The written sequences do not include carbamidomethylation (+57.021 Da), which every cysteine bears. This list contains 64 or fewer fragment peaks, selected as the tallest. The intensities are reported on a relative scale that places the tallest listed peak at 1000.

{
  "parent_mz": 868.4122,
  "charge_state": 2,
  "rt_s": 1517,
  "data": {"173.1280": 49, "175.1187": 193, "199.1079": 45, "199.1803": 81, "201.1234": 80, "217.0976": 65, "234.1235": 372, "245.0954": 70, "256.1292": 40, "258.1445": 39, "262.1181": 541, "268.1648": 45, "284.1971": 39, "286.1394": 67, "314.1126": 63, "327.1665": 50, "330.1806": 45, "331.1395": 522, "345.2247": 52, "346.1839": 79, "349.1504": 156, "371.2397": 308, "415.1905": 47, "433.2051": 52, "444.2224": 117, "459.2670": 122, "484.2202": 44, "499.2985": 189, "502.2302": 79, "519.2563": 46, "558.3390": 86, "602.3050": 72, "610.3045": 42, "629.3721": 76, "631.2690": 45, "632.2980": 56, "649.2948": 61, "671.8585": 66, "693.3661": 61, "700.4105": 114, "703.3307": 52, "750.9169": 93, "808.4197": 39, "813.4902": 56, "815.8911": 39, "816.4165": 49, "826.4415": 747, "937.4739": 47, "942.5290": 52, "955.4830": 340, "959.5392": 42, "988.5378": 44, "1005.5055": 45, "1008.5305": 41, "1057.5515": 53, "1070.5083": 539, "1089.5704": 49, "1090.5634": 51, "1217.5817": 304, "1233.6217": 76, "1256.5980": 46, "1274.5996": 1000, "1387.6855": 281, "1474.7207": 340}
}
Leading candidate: NFSLGFDEPTEQPVR (strong, 90%)
PTMs: none; Theoretical neutral mass: 1734.8213 Da; Precursor mass error: -6.6 ppm; Matched intensity: 74%; Bonds covered: 10 of 14; Protein match: Jupiter microtubule associated homolog 1 (JPT1, Q9UK76); Stretches of unproven order: N1-F2, P9-E11, P13-V14
Peaks accounted for:
ion	m/z
internal-SL-CO	173.13
y1	175.12
internal-PT	199.11
internal-SL	201.12
a2	234.12
internal-SLG	258.14
b2	262.12
b3-H2O	331.14
b3	349.15
y3	371.24
internal-LGFD	433.21
b4-H2O	444.22
y4	499.30
b5-NH3	502.23
b5	519.26
b6-NH3	649.29
y7	826.44
y8-H2O	937.47
y8	955.48
y9	1070.51
y10	1217.58
y11-H2O	1256.60
y11	1274.60
y12	1387.69
y13	1474.72

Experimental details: Sample: Homo sapiens. A COFRADIC protocol is applied to enrich ubiquitinated peptides from a native human Jurkat cell lysate and map endogenous ubiquitination sites without tagged ubiquitin or remnant antibodies. A single lysate was processed and its COFRADIC fractions were analysed separately by LC-MS/MS. Sample details: run type: fraction series; strain: Jurkat; material: cell lysate; extract: ubiquitinated peptides (COFRADIC enrichment); method: Q Exactive. Spectra were acquired by HCD fragmentation.